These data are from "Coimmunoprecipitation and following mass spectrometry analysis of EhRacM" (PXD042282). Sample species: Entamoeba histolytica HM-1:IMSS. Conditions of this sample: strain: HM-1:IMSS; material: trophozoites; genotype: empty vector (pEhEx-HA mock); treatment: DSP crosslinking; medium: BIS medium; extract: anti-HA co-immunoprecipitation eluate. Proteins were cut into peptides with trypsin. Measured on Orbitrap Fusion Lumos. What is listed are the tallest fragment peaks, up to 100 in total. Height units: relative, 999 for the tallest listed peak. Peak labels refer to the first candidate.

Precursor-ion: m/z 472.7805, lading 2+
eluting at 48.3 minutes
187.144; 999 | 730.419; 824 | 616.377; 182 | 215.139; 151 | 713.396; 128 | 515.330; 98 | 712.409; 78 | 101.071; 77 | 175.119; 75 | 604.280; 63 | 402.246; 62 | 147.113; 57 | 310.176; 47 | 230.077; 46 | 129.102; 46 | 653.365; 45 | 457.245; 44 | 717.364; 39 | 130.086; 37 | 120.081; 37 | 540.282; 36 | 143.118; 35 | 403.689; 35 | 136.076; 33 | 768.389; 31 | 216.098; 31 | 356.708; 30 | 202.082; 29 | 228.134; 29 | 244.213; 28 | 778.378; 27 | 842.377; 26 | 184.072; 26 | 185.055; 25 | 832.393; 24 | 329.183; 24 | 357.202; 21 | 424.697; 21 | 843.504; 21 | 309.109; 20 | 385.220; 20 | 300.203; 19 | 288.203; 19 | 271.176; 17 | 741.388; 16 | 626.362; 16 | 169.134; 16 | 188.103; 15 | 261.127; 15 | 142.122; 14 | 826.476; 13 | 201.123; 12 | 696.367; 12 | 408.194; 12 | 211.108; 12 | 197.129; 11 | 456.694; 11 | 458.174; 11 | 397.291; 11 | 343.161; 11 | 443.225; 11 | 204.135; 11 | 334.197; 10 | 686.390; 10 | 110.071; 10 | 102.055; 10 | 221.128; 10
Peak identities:
- y1 +R, 175.119
- y2 +L, 288.203
- y3 +N, 402.246
- y4 +L, 515.330
- y5 +T, 616.377
- y6 +N, 730.419
- y7 +L, 843.504
- b2 +TL, 215.139
- b3 +N, 329.183
- y2-NH3, 271.176
- y3-NH3, 385.220
- y6-H2O, 712.409
- y6-NH3, 713.396
- y6-H2O²⁺, 356.708
- y6-NH3²⁺, 357.202
- y7-NH3, 826.476
- b2-H2O, 197.129
- a2, 187.144
- internal NT-CO, 188.103
- internal NT, 216.098
- internal LN, 228.134
- internal NTLN, 443.225
Likeliest peptide: TLNTLNLR 99%
Formula: C40H73N13O13; Calculated mass: 943.5451 Da; Error: +1.4 ppm; Matched intensity: 71%
Looks chimeric with: NDLM[Oxidation]FYK [z=2] - y1 147.113, b2 230.077, y2 310.176, b3 343.161, y3 457.245, y4 604.280, y5 717.364, y6 832.393